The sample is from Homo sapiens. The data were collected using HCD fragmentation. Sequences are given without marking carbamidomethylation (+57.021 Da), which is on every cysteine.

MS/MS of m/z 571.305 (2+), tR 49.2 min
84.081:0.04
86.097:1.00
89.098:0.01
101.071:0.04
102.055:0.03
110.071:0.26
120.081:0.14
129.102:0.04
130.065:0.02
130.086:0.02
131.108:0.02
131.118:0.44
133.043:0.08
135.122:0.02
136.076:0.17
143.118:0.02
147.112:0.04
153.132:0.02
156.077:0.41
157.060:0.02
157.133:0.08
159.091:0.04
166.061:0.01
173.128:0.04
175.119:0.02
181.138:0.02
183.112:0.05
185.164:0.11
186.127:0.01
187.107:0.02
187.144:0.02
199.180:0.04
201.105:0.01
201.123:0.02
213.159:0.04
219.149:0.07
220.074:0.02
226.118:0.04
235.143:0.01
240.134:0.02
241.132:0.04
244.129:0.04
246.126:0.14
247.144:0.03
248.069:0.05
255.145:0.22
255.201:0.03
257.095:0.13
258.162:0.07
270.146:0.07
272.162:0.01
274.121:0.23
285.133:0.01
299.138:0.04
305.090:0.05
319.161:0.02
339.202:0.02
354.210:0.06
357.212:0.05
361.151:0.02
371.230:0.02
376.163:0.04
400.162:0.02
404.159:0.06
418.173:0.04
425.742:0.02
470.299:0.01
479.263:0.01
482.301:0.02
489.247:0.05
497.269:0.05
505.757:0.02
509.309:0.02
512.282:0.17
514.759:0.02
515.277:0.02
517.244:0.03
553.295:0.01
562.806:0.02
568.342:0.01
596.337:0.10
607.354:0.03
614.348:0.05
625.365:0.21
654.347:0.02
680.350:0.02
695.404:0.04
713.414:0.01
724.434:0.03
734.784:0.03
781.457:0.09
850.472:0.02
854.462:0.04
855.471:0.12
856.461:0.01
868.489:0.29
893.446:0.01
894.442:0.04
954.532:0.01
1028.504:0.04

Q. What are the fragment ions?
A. 86.097 -> imm. L/I, 110.071 -> imm. H, 133.043 -> imm. C(cam), 156.077 -> y1, 173.128 -> TV-CO internal, 183.112 -> TV-H2O internal, 185.164 -> VL-CO internal, 201.123 -> TV internal, 213.159 -> VL internal, 220.074 -> CS-CO internal, 226.118 -> SGV-H2O internal, 244.129 -> SGV internal, 246.126 -> a2, 248.069 -> CS internal, 255.145 -> y2, 272.162 -> LGT internal, 274.121 -> b2, 305.090 -> CSG internal, 354.210 -> y3, 357.212 -> SGVL internal, 361.151 -> b3, 371.230 -> VLGT internal, 400.162 -> b4-H2O, 404.159 -> CSGV internal, 418.173 -> b4, 425.742 -> y9-H2O²⁺, 489.247 -> a5, 505.757 -> y10-H2O²⁺, 512.282 -> y5, 514.759 -> y10²⁺, 517.244 -> b5, 607.354 -> y6-H2O, 625.365 -> y6, 724.434 -> y7, 781.457 -> y8, 850.472 -> y9-H2O, 868.489 -> y9, 1028.504 -> y10

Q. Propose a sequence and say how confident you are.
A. LCSGVLGTVVH (high)

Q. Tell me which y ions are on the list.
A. y1, y2, y3, y5, y6, y7, y8, y9 and y10.

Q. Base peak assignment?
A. m/z 86.097 = imm. L/I; the immonium ion of leucine or isoleucine.

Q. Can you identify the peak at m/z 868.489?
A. m/z 868.489 = y9; the last 9 residues (SGVLGTVVH), charge 1+.

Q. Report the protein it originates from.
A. Mitochondrial carrier homolog 2 (MTCH2, Q9Y6C9), residues 78 to 88.